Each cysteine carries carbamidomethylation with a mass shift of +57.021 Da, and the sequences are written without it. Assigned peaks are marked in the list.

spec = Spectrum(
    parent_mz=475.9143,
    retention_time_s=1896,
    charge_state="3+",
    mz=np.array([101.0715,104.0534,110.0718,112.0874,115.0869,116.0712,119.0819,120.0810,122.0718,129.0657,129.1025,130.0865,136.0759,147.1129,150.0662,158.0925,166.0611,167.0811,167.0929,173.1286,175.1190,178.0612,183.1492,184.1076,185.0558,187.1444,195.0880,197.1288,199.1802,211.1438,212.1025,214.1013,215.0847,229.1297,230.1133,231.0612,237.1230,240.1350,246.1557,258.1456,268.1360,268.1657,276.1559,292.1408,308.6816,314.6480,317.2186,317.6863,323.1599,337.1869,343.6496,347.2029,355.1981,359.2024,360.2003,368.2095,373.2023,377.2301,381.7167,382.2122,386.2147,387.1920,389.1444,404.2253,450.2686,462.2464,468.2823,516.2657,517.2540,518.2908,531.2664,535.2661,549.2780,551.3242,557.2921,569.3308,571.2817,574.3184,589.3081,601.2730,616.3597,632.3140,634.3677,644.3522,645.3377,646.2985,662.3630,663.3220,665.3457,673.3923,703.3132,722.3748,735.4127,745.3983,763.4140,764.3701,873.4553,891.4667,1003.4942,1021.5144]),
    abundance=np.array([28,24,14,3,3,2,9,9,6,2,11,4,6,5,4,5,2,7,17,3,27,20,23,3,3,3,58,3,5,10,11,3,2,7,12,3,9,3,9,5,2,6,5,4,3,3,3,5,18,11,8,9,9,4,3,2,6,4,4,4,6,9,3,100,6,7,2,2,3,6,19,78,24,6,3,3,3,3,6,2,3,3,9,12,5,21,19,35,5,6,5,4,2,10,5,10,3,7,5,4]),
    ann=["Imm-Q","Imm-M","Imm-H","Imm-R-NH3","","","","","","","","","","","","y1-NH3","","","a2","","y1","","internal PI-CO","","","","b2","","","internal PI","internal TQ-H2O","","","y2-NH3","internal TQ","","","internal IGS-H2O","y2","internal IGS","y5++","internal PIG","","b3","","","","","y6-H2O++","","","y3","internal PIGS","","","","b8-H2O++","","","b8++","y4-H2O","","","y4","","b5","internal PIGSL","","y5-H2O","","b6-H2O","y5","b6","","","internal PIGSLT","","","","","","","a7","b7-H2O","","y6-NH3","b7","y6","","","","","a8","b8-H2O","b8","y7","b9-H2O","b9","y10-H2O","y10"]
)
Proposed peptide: GHPIGSLTQMGTAR
Est. probability: 0.99
Modified residues: none
Chemical formula: C59H100N20O19S
Calculated mass: 1424.7194 Da
Precursor error: +1.1 ppm
Backbone bonds with an ion: 12 of 13
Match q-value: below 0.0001
Source protein: Myo-inositol-1-phosphate synthase (MXAN_0452, Q1DF51)
Measured neutral mass: 1424.721 Da
Residues the ladder does not order: G1-H2

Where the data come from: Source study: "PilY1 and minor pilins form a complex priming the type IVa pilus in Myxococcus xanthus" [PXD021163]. The specimen is from Myxococcus xanthus DK 1622. Conditions of this sample: strain: DK1622 derivative. Proteolysis: trypsin. Run on Q Exactive.